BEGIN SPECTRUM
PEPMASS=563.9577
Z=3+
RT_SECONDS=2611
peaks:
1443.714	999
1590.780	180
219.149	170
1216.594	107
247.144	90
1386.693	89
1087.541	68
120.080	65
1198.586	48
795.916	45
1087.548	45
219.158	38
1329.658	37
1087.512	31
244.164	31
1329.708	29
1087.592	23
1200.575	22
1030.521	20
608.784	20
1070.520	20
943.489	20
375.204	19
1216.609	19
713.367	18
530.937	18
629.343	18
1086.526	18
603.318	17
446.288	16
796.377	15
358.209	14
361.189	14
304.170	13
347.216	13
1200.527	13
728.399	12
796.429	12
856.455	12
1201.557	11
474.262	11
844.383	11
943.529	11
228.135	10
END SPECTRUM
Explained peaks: 120.080 immonium F | 219.149 a2 | 228.135 internal-QV | 244.164 y2 | 247.144 b2 | 304.170 b3 | 358.209 y3 | 361.189 b4 | 375.204 internal-FGGL | 474.262 b5 | 603.318 b6 | 629.343 y5 | 713.367 y14-H2O²⁺ | 728.399 y6 | 856.455 y7 | 943.489 y8 | 1030.521 y9 | 1070.520 y10-NH3 | 1087.548 y10 | 1198.586 y11-H2O | 1216.594 y11 | 1329.658 y12 | 1386.693 y13 | 1443.714 y14 | 1590.780 y15
Sequences that fit: {"VFGGLEGSSQVRDNPK": 0.99}
Monoisotopic mass: 1688.8482 Da | Precursor mass error: +1.8 ppm | Share of listed intensity explained: 83% | Protein: DNA damage checkpoint protein rad24 (D915_003354, A0A4E0RGQ0) | Position in protein: 67-82 | Organism: Fasciola hepatica

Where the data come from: Species: Fasciola hepatica. The sample: material: extracellular vesicles from excretory-secretory products; time: adult stage, 5 h culture; extract: gravity flow dialysis isolation. The enzyme used for digestion was trypsin.